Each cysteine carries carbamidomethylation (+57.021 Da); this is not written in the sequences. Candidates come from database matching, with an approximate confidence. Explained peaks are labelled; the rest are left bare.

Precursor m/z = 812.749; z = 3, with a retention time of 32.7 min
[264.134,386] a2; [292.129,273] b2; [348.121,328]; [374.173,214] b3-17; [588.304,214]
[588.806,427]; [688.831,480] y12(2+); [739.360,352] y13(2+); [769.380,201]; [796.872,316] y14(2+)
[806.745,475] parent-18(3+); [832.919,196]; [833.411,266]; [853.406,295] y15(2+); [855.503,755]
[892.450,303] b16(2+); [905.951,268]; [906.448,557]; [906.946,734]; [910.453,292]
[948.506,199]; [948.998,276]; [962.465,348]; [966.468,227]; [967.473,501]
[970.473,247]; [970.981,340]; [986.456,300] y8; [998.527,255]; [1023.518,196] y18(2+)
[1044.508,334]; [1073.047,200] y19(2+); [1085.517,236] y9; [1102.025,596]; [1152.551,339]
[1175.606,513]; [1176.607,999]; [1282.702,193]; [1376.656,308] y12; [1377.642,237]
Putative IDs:
- QYVLNLIDTPGHVDFAYEVSR (fairly confident)
Modifications: none
Theoretical neutral mass: 2435.2121 Da
Bonds covered: 9 of 20
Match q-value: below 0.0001
Protein: Elongation factor 4 (lepA, Q1D6M1)

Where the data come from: Derived from Myxococcus xanthus. Sample details: material: cells; treatment: biotin 100 µM and cephalexin 35 µg/ml; time: 4 h; medium: 1% CTT liquid medium; extract: streptavidin enrichment of biotinylated proteins, on-bead tryptic digest. For digestion, trypsin was used. These are HCD spectra acquired on Orbitrap Exploris 480.